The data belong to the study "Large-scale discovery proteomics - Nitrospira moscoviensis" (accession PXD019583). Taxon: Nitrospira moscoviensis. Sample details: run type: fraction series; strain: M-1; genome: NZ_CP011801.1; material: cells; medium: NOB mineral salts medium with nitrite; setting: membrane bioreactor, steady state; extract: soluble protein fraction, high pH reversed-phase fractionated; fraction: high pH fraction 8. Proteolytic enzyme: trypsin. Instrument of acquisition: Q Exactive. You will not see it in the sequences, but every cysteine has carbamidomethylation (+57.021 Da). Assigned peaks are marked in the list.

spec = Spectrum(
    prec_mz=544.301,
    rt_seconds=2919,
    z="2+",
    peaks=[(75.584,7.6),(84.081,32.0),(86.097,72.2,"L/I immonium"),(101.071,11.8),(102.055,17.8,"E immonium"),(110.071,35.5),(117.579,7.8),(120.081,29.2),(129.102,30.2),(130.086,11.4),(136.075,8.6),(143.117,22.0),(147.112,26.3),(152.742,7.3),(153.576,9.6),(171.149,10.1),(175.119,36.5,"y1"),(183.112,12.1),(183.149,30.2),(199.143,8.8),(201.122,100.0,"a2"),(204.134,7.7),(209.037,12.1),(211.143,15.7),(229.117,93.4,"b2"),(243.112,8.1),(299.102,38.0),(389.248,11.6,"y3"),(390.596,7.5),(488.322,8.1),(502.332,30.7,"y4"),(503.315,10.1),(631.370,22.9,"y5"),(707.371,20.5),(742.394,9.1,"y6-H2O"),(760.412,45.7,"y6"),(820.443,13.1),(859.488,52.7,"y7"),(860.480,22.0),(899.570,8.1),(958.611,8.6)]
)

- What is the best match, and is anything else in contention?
  1) VEVEEITLR (confidence 99%)